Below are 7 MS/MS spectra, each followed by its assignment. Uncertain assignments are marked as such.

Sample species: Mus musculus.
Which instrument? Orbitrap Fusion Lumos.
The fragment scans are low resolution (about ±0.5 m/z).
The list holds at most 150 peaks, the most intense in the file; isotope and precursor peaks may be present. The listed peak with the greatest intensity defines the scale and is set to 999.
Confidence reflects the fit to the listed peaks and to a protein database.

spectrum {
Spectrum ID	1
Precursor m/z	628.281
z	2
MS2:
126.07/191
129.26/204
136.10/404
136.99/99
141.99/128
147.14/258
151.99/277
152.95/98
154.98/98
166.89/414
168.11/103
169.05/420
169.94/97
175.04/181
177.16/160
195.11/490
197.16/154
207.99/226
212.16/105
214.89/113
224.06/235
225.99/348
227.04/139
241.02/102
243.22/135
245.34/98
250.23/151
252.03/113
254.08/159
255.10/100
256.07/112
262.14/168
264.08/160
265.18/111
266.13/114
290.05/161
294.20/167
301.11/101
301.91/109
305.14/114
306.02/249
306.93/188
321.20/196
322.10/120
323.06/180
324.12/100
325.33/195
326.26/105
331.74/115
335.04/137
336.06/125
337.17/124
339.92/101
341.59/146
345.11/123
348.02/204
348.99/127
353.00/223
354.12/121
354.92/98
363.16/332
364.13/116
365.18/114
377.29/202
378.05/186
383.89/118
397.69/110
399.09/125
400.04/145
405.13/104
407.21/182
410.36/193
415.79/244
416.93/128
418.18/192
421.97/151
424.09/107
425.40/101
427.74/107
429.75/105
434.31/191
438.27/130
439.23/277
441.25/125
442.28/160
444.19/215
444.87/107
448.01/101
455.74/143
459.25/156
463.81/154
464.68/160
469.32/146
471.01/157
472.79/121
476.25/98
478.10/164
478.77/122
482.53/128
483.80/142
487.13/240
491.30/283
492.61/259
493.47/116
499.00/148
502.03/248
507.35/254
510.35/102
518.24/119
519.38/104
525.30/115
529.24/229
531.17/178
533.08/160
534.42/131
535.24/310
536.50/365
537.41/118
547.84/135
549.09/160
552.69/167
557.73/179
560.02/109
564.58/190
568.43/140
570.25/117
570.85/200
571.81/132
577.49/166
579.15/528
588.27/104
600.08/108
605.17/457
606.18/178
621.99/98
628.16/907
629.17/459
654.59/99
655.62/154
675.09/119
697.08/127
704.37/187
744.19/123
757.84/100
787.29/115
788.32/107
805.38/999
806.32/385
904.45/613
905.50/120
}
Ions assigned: [(147.14, "y1"), (262.14, "y2"), (363.16, "y3"), (491.30, "y4"), (605.17, "y5"), (704.37, "y6"), (805.38, "y7"), (904.45, "y8"), (254.08, "b3-H3PO4"), (579.15, "precursor-H3PO4^2"), (364.13, "y3+i"), (606.18, "y5+i"), (806.32, "y7+i"), (905.50, "y8+i")]
Ranking:
1) SS(+79.97)PVTVNQTDK, more likely than not
2) S(+79.97)SPVTVNQTDK, less likely

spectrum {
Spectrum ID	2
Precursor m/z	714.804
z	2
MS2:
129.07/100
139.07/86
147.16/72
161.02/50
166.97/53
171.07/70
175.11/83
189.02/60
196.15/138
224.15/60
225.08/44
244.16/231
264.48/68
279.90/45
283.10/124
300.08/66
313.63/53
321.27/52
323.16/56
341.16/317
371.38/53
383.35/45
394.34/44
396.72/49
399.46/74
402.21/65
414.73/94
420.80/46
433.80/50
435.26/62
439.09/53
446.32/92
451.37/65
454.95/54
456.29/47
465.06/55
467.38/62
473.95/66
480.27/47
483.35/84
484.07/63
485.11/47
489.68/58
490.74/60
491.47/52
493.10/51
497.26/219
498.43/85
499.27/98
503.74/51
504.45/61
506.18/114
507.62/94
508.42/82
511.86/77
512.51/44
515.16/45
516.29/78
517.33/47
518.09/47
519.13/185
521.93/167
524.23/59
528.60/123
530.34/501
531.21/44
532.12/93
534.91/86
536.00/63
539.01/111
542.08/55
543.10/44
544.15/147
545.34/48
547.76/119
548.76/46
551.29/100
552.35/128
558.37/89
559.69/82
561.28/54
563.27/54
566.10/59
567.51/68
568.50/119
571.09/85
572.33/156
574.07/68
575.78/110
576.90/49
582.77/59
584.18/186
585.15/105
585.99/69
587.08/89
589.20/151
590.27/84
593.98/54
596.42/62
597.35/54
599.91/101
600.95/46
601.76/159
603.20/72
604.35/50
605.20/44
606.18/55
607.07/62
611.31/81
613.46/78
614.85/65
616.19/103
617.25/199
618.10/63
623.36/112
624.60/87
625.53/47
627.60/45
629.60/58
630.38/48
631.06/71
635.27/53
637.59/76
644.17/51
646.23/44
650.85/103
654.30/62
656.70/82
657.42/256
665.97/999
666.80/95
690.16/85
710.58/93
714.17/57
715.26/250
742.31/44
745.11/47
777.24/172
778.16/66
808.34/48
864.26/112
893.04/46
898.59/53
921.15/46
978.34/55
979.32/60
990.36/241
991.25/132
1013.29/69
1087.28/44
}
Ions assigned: [(147.16, "y1"), (244.16, "y2"), (341.16, "y3"), (589.20, "b5"), (690.16, "b6"), (777.24, "b7"), (864.26, "b8"), (742.31, "y8-H3PO4"), (571.09, "b5-H2O"), (572.33, "b5-NH3"), (990.36, "b10-H3PO4"), (1087.28, "b11-H3PO4"), (446.32, "a4"), (561.28, "a5"), (129.07, "a1 or y1-H2O"), (665.97, "precursor-H3PO4^2"), (778.16, "b7+i"), (991.25, "b10-H3PO4+i")]
Ranking:
1) RTSEDTSSGS(+79.97)PPK, highly likely
Molecular formula: C53H90N17O27P
Bonds covered: 7 of 12

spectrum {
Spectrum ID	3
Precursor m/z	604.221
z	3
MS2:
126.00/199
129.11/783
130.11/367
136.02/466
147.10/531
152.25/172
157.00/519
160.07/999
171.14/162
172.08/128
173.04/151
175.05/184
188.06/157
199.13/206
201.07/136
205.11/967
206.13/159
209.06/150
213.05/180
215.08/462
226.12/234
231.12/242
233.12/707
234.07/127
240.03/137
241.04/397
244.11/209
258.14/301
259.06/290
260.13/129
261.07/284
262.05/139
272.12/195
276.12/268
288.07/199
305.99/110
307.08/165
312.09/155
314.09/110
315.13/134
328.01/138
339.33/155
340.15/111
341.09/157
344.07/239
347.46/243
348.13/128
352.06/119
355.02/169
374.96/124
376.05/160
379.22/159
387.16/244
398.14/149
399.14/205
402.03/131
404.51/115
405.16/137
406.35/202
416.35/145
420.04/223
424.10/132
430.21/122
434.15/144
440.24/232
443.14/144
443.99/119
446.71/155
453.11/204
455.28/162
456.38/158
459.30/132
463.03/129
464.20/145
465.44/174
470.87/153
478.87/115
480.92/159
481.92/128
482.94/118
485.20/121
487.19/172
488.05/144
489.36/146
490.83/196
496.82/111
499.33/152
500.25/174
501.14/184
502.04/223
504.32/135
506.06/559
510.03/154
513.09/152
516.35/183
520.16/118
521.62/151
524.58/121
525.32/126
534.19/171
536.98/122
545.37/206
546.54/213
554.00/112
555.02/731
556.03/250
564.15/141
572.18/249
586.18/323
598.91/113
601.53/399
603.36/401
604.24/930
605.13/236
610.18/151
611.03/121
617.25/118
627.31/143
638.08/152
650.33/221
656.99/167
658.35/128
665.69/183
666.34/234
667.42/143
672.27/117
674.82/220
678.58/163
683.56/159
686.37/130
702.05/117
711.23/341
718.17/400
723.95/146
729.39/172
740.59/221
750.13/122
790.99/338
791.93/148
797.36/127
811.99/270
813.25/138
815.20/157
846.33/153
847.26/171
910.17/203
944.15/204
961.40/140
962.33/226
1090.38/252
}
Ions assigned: [(147.10, "y1"), (276.12, "y2"), (405.16, "y3"), (534.19, "y4"), (723.95, "y11^2"), (233.12, "b2"), (555.02, "b9^2"), (129.11, "y1-H2O"), (790.99, "y13-H3PO4^2"), (215.08, "b2-H2O"), (205.11, "a2")]
Ranking:
1) MTMEEEDKDS(+79.97)EEEK picked at isotope +1, almost certain
Molecular formula: C67H109N16O36PS2
Bonds covered: 7 of 13

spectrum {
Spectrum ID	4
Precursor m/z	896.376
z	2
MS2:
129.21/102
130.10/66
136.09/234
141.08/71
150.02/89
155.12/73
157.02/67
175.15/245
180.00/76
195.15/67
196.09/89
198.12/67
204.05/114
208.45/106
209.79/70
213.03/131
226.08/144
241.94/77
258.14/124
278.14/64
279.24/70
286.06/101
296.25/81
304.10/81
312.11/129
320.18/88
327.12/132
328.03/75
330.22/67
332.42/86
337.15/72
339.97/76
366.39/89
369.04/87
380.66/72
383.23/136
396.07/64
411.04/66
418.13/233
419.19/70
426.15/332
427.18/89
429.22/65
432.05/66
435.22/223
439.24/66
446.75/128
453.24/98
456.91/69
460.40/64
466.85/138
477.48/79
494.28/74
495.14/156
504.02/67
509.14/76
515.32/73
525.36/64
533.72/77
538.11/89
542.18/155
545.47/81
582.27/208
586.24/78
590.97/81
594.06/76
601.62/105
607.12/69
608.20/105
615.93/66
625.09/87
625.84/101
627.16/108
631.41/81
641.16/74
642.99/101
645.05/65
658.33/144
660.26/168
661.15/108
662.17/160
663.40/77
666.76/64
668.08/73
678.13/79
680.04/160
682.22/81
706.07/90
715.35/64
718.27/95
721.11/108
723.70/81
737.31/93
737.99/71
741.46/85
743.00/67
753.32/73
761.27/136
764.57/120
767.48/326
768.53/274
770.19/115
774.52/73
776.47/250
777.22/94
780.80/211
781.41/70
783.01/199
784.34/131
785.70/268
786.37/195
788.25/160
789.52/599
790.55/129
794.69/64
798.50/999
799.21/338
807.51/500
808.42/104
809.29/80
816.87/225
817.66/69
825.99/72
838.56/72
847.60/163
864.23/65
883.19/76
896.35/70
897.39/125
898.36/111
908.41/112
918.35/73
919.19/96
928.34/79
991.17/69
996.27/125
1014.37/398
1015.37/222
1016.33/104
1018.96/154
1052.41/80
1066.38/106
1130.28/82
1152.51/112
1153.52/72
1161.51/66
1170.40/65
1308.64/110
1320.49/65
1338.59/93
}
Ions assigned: [(175.15, "y1"), (435.22, "y3"), (660.26, "y5"), (788.25, "y6"), (1014.37, "y8"), (767.48, "y12^2"), (258.14, "b2"), (157.02, "y1-H2O"), (320.18, "y2-H2O"), (418.13, "y3-NH3"), (1170.40, "y10-H3PO4"), (327.12, "b3-H3PO4"), (426.15, "b4-H3PO4"), (594.06, "b5-NH3"), (761.27, "b6-NH3"), (777.22, "b7-H3PO4"), (847.60, "precursor-H3PO4^2"), (136.09, "imm Y"), (419.19, "y3-NH3+i"), (427.18, "b4-H3PO4+i"), (1015.37, "y8+i")]
Ranking:
1) RTS(+79.97)VSS(+79.97)PEQPQPYR, about even
2) RTSVS(+79.97)S(+79.97)PEQPQPYR, about even

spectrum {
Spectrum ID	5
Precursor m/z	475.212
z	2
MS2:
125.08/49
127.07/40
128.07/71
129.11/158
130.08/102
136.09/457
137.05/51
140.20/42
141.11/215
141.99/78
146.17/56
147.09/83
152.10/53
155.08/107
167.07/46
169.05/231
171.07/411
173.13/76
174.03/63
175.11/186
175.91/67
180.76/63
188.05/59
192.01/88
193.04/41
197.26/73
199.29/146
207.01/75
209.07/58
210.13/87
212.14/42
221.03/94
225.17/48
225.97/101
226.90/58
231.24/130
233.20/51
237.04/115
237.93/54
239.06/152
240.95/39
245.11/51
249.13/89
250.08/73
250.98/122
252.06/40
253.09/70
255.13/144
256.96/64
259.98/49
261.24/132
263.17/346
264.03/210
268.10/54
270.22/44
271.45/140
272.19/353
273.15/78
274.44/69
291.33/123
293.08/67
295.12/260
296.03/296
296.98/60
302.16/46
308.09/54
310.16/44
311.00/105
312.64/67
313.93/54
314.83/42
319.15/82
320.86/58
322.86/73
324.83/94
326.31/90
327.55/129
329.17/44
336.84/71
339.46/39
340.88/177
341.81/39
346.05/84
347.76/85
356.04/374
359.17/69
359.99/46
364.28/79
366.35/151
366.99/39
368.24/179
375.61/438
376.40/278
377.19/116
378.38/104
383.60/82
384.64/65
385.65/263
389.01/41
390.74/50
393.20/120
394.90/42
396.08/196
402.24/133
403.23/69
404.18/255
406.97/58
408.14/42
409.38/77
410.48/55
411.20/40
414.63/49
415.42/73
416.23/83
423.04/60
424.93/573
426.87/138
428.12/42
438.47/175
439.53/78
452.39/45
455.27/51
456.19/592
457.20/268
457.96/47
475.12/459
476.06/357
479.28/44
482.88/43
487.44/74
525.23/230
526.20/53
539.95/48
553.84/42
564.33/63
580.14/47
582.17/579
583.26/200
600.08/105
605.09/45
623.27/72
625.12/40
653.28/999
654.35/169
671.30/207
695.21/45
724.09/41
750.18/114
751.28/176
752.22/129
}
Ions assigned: [(175.11, "y1"), (272.19, "y2"), (359.17, "y3"), (456.19, "y4"), (623.27, "y5"), (751.28, "y7"), (424.93, "y8^2"), (199.29, "b2"), (270.22, "b3"), (525.23, "y5-H3PO4"), (263.17, "y5-H3PO4^2"), (582.17, "y6-H3PO4"), (653.28, "y7-H3PO4"), (396.08, "b5-H3PO4"), (171.07, "a2"), (526.20, "y5-H3PO4+i"), (583.26, "y6-H3PO4+i"), (654.35, "y7-H3PO4+i")]
Ranking:
1) TPAGS(+79.97)PSPR, almost certain
Molecular formula: C36H61N12O16P
Bonds covered: 8 of 8

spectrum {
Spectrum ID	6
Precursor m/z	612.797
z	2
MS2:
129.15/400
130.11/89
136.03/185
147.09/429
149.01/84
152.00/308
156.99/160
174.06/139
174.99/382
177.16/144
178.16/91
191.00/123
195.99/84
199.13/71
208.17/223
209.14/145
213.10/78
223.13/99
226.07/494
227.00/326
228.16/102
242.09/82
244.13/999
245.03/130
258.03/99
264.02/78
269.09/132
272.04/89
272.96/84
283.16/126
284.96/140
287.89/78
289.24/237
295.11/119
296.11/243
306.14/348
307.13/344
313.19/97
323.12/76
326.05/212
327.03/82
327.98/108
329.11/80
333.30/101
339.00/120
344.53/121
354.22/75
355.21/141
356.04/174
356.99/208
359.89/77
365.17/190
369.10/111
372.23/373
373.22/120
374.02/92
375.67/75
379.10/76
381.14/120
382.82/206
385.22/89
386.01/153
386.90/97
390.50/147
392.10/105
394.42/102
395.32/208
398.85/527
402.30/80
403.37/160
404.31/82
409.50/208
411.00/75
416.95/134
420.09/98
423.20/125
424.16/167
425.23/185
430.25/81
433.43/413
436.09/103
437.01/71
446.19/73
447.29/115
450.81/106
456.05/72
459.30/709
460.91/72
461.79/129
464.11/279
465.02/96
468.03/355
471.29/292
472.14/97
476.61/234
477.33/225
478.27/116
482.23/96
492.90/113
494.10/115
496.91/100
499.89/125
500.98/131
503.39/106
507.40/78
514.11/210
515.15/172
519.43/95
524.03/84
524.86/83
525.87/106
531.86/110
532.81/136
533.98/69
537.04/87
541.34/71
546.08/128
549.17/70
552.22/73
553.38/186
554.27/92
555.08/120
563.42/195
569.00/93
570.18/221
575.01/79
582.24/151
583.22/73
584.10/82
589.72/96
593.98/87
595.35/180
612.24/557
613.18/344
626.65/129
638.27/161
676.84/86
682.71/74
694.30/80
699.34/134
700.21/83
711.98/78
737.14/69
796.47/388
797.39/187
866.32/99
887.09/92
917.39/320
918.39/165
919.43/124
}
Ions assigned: [(244.13, "y2"), (372.23, "y3"), (471.29, "y4"), (699.34, "y6"), (796.47, "y7"), (398.85, "y7^2"), (174.99, "b2"), (129.15, "y1-H2O"), (226.07, "y2-H2O"), (354.22, "y3-H2O"), (355.21, "y3-NH3"), (433.43, "y8-H3PO4^2"), (156.99, "b2-H2O"), (411.00, "b4-H2O"), (147.09, "y1 or a2"), (373.22, "y3+i"), (472.14, "y4+i"), (797.39, "y7+i")]
Ranking:
1) SSSS(+79.97)PEVVKPK, almost certain
Molecular formula: C49H86N13O21P
Bonds covered: 6 of 10

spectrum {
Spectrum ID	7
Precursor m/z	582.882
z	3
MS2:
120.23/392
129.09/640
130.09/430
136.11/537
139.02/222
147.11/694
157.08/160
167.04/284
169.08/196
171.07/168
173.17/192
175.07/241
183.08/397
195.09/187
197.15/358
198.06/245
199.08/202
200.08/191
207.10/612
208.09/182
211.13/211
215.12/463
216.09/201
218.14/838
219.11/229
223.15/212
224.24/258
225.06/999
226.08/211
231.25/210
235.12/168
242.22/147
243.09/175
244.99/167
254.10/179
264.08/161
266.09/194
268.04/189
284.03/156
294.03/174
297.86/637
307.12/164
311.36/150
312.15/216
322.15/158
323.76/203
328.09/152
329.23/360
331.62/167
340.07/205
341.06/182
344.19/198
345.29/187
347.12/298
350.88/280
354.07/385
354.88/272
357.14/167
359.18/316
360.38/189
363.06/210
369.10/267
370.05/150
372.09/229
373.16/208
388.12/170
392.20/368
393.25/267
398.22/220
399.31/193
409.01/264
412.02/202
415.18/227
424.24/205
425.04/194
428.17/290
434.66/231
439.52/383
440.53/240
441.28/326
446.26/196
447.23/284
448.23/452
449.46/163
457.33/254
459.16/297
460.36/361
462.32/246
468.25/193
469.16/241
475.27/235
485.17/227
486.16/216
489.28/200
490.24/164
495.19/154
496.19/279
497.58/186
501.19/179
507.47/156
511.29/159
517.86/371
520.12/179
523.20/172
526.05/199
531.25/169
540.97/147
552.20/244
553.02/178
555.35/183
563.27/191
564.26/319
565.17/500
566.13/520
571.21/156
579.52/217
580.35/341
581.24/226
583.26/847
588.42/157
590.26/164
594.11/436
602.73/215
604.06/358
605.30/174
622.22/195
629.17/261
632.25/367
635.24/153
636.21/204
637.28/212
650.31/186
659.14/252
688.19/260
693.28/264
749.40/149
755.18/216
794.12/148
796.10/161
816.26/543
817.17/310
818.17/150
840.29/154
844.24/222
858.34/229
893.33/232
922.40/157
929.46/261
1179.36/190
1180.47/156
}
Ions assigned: [(147.11, "y1"), (218.14, "y2"), (347.12, "y3"), (448.23, "y4"), (688.19, "y11^2"), (235.12, "b2"), (372.09, "b3"), (459.16, "b4"), (622.22, "b5"), (650.31, "b10^2"), (129.09, "y1-H2O"), (632.25, "y6-H3PO4"), (460.36, "b8-H3PO4^2"), (207.10, "a2"), (344.19, "a3"), (563.27, "y5 or y9^2"), (120.23, "imm F"), (136.11, "imm Y")]
Ranking:
1) FSHSYLS(+79.97)DS(+79.97)DTEAK, highly likely
Molecular formula: C68H101N17O33P2
Bonds covered: 8 of 13